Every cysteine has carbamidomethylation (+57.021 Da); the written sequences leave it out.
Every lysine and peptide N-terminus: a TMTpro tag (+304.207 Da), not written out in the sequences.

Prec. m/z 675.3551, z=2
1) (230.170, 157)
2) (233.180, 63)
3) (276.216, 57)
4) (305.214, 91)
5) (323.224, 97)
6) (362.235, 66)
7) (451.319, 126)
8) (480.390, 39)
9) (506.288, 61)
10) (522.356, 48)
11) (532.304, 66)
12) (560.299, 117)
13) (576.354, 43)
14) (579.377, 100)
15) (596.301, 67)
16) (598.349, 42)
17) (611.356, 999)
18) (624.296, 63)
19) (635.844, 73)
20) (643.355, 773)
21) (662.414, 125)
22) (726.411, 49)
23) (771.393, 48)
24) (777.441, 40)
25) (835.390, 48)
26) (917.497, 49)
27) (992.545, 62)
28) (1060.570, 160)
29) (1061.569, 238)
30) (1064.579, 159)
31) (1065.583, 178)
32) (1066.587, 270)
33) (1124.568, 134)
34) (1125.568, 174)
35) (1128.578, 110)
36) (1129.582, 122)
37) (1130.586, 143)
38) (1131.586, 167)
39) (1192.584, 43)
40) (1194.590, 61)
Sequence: GM[Oxidation]DM[Oxidation]GAK [0.90]
Modified residues: oxidation on M2 and oxidation on M4; Elemental formula: C43[13C]14H98N10[15N]4O18S2; Calculated monoisotopic mass: 1348.6976 Da; Intensity explained: 31%; Cleavages seen: 5 of 6; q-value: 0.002; Protein: Prolow-density lipoprotein receptor-related protein 1 (LRP1, Q07954); Taxon: Homo sapiens
Annotated peaks:
intact tag 305.21
b1 362.24
y1 451.32
y2 522.36
b3-CH4SO 560.30
y3 579.38
a3 596.30
b3 624.30
precursor-CH4SO++ 643.36
y4-CH4SO 662.41
y4 726.41
y5-CH4SO 777.44
b6-CH4SO 835.39

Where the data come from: Taxon: Homo sapiens. Cleavage enzyme: trypsin. Measured on Orbitrap Exploris 480 (HCD).